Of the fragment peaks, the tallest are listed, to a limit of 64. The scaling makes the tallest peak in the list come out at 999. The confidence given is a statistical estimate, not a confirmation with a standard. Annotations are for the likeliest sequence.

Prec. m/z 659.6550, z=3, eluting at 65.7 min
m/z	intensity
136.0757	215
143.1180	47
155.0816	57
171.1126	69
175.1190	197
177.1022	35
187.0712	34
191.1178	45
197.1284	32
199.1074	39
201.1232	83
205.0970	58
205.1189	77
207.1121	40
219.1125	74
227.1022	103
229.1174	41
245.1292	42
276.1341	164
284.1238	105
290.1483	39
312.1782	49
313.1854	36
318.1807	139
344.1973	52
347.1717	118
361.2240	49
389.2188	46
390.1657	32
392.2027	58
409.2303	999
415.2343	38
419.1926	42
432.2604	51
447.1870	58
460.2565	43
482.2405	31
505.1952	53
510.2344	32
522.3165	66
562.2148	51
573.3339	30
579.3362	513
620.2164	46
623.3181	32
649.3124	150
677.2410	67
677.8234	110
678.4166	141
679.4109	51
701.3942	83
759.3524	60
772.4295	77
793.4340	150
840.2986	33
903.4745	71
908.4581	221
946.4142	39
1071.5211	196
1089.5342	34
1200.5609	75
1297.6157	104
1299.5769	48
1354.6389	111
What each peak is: [(136.0757, "immonium Y"), (143.1180, "a2+"), (155.0816, "internal GP"), (171.1126, "b2+"), (175.1190, "y1+"), (177.1022, "internal GF-CO"), (191.1178, "internal FA-CO"), (199.1074, "internal PE-CO"), (205.0970, "internal GF"), (205.1189, "y3++"), (219.1125, "internal FA"), (227.1022, "internal PE"), (276.1341, "internal GFA"), (284.1238, "internal GPE"), (312.1782, "y2+"), (318.1807, "b3+"), (347.1717, "internal GFAA"), (361.2240, "a4+"), (389.2188, "b4+"), (390.1657, "internal PEY"), (392.2027, "y3-NH3+"), (409.2303, "y3+"), (432.2604, "a5+"), (447.1870, "internal YGPE"), (460.2565, "b5+"), (505.1952, "internal PEYD"), (522.3165, "y4+"), (579.3362, "y5+"), (620.2164, "internal PEYDD"), (623.3181, "b6+"), (649.3124, "y11++"), (677.8234, "y12++"), (759.3524, "y13++"), (793.4340, "y7+"), (908.4581, "y8+"), (1071.5211, "y9+"), (1200.5609, "y10+"), (1297.6157, "y11+"), (1354.6389, "y12+")]
Putative peptide: LGFAAYGPEYDDVGIPHR - secure, 99%
Mods: none
Molecular formula: C91H129N23O27
Theoretical neutral mass: 1975.9428 Da
Intensity explained: 79%
Bond coverage: 15 of 17
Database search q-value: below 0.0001
Organism: Paracoccus denitrificans
Residues the ladder does not order: L1-G2, D12-V13
Likely co-fragmented peptide: DLGEMAGAGLLDR, 2+, precursor 659.33. Ions: b2+ 229.1174, y2+ 290.1483, y5+ 573.3339, y7+ 701.3942, y8+ 772.4295, y9+ 903.4745, y11+ 1089.5342

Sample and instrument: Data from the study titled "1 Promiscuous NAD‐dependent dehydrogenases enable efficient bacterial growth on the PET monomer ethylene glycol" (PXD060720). The analysed material came from Paracoccus denitrificans SD1. Experimental condition: material: cells. Peptides were produced with trypsin as the protease. The measurements used Orbitrap Exploris 480 as the mass spectrometer and HCD for fragmentation.